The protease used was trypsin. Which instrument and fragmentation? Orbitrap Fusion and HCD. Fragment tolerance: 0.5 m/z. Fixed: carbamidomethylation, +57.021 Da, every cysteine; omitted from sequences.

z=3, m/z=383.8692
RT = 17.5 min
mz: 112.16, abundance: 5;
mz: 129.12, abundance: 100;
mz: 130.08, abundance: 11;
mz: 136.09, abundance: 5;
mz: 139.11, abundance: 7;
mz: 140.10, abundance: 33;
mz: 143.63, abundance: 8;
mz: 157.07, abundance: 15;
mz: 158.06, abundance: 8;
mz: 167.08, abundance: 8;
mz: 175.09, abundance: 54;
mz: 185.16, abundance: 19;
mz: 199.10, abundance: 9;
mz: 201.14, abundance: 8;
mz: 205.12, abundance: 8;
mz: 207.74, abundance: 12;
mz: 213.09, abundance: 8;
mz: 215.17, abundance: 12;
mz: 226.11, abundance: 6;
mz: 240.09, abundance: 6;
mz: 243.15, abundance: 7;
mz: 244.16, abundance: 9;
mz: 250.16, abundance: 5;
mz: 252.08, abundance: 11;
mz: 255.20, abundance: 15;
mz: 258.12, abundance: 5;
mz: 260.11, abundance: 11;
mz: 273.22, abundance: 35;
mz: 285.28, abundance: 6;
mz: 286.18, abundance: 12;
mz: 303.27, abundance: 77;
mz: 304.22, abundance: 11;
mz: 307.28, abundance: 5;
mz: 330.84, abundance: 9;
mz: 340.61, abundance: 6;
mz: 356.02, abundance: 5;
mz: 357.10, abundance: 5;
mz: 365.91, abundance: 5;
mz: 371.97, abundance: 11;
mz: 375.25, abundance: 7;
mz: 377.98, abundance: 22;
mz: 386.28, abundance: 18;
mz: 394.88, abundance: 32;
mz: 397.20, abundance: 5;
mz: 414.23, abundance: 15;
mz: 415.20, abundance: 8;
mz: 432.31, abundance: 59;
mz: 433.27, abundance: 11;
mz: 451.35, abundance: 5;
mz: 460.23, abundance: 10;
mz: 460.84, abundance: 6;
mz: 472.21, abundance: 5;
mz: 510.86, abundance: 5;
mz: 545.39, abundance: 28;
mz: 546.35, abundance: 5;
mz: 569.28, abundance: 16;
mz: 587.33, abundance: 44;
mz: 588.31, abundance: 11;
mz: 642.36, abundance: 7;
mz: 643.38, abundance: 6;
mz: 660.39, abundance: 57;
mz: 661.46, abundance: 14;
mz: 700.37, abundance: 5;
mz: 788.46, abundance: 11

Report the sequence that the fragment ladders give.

Precursor m/z = 383.8692, charge = 3+, neutral mass = 1148.586 Da.

y ladder, starting at 19.018 for water plus a proton, read from the C-terminus:
y1 175.09: +156.07 = R
y2 303.27: +128.18 = K/Q
y3 432.31: +129.04 = E
y4 545.39: +113.08 = L/I
y5 660.39: +115.00 = D
y6 788.46: +128.07 = K/Q
From the last y ion up to MH+: 361.13 = a gap of unknown composition

What the steps support is <gap 361.13>(K/Q)DLE(K/Q)R; they leave the rest open. Read L as L or I.

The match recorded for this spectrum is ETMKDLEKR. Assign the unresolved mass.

The gap of 361.13 is ETM, calculated 361.131.
The peptide's calculated mass is 1148.586 Da.

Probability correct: 99%
Identified fragments: 157.07: y1-H2O, 175.09: y1, 213.09: b2-H2O, 273.22: y4²⁺, 285.28: y2-H2O, 286.18: y2-NH3, 303.27: y2, 330.84: y5²⁺, 377.98: parent-H2O³⁺, 394.88: y6²⁺, 414.23: y3-H2O, 432.31: y3, 433.27: y3 isotope, 460.23: y7²⁺, 472.21: b4-H2O, 510.86: y8²⁺, 545.39: y4, 546.35: y4 isotope, 587.33: b5-H2O, 588.31: b5-H2O isotope, 642.36: y5-H2O, 660.39: y5, 661.46: y5 isotope, 700.37: b6-H2O, 788.46: y6